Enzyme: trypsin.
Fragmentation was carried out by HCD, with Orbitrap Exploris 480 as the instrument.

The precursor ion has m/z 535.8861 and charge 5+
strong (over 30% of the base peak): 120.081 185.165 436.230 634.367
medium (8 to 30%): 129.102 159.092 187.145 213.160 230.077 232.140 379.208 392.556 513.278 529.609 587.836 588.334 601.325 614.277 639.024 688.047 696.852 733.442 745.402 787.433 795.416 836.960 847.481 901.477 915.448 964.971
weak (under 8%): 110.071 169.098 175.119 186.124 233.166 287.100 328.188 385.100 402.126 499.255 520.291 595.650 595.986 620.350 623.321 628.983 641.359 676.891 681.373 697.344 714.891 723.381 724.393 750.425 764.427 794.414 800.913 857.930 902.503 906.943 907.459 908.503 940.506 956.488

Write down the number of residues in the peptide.
Length: 24 residues.

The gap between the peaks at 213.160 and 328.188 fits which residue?
Gap: 115.028 | Match: aspartate (D) | Residue mass: 115.027

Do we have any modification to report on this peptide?
None.

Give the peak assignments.
y(1)	175.119
y(2)	232.140
y(3)	379.208
y(4)	436.230
y(6)	634.367
y(7)	733.442
y(8)	847.481
y(14)++	787.433
y(15)++	836.960
y(16)++	901.477
y(16)+++	601.325
y(17)+++	639.024
y(18)+++	688.047
y(20)+++	745.402
b(2)	213.160
b(3)	328.188
b(5)	499.255
b(6)	614.277
a(2)	185.165
int. DN	230.077
int. DNG	287.100
int. DNGD	402.126
H immonium	110.071
F immonium	120.081

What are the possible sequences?
LVDNGDFLEVHKDFAKNVVVGFGR (prob. 99%)

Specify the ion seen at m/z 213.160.
At m/z 213.160 the ion is b(2), which denotes the first 2 residues (LV), charge 1+.